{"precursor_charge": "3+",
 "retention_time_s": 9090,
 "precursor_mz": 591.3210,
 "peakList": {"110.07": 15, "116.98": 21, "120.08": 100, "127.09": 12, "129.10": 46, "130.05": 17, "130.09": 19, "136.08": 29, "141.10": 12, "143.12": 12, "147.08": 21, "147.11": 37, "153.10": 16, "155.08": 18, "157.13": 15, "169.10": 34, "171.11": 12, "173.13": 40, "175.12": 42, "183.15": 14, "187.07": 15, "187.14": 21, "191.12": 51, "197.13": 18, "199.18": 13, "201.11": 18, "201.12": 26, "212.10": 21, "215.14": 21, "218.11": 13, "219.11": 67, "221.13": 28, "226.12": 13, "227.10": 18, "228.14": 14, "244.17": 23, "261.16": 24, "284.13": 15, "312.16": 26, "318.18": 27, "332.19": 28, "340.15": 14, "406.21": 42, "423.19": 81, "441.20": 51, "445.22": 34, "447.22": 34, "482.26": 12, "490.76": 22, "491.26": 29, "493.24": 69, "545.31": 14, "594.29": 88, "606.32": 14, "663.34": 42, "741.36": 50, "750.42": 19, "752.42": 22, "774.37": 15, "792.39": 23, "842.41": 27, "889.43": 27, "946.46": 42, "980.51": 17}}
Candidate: AFVLNPAIGPEGLSGSSR [firm]
Mods: none | Elemental formula: C78H126N22O25 | Error: +8.3 ppm | Cleavages seen: 11 of 17 | From protein: Glucokinase regulatory protein (GCKR, Q14397) | Protein's organism: Homo sapiens
Ions assigned:
| m/z | ion |
|---|---|
| 120.08 | imm(F) |
| 493.24 | y5 |
| 219.11 | b2 |
| 191.12 | a2 |
| 946.46 | y10 |
| 175.12 | y1 |
| 663.34 | y7 |
| 406.21 | y4 |
| 445.22 | y9^2 |
| 318.18 | b3 |
| 792.39 | y8 |
| 284.13 | GPE internal |
| 774.37 | y8-H2O |
| 545.31 | b5 |
| 606.32 | y6 |

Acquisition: Sample: Homo sapiens. Proteins were proteolysed with trypsin. Fragmentation by HCD.